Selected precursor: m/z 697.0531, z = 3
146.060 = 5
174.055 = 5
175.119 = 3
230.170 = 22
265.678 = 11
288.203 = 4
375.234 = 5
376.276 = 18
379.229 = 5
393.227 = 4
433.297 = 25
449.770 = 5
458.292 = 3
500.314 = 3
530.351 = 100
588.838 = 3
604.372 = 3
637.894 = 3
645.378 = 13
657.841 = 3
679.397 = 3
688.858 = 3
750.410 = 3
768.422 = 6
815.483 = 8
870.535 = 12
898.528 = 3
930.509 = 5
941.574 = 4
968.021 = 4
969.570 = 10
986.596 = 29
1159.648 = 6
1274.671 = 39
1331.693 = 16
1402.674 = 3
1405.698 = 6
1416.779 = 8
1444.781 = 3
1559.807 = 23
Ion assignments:
376.276,y1 +K(tmt)
433.297,y2 +G
530.351,y3 +P
265.678,y3++
645.378,y4 +D
815.483,y6 +GL
930.509,y7 +D
500.314,b2 +(tmt)-NR
393.227,b5++ +PTS
898.528,b6 +I
449.770,b6++
969.570,b7 +A
1159.648,b8 +W(kyn)
1274.671,b9 +D
1331.693,b10 +G
1444.781,b11 +L
1559.807,b12 +D
768.422,b5-NH3
657.841,b10-NH3++
870.535,a6
941.574,a7
1416.779,a11
230.170,whole tag
Possible peptides:
1. (tmt)-NRPTSIAW(kyn)DGLDPGK(tmt) [90%]
Modifications: a TMT 6/10/11-plex tag on the N-terminus, oxidation to kynurenine on W8 and a TMT 6/10/11-plex tag on K15
Precursor mass error: +0.2 ppm
Matched intensity: 79%
Measured neutral mass: 2088.137 Da
Stretches of unproven order: N1-R2, P3-S5

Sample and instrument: Sample organism: Canis lupus familiaris. Recorded for this sample: strain: MDCK-II. Peptides were generated by digestion with trypsin. MS used: Orbitrap Fusion Lumos.